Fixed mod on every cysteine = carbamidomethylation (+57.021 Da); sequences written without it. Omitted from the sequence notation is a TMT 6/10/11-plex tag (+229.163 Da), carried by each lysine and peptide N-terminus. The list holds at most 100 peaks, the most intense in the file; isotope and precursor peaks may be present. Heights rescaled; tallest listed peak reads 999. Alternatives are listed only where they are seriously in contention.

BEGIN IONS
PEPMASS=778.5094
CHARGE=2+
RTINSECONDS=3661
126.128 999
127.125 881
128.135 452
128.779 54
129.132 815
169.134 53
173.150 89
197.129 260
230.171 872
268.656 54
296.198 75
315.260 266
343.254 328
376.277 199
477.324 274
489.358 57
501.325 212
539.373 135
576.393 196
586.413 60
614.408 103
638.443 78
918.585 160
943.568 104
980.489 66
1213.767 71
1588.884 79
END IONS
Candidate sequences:
* LPVVVSGVVTK (0.99)
Modified residues: only the fixed ones; Molecular formula: C67[13C]8H132N14[15N]2O18; Precursor error: -4.6 ppm; Explained intensity: 87%; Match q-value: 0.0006; From protein: Death-associated protein 1 homolog (dap, Q9I9N1); Residues: 56-66; Neutral mass: 1555.004 Da; Residues the ladder does not order: P2-V3, V5-V8
Annotated peaks:
126.128 reporter ion
127.125 reporter ion
128.135 reporter ion
129.132 reporter ion
169.134 int. PV-CO
197.129 int. PV
230.171 cleaved tag
296.198 int. PVV
315.260 a1
343.254 b1
376.277 y1
477.324 y2
539.373 b3
576.393 y3
638.443 b4
918.585 y7
1213.767 y10

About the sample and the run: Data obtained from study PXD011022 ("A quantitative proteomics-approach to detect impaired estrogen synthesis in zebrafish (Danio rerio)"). Sample organism: Danio rerio. Sample conditions: material: liver; time: 21 days exposure. Enzyme: trypsin. Acquired on Q Exactive.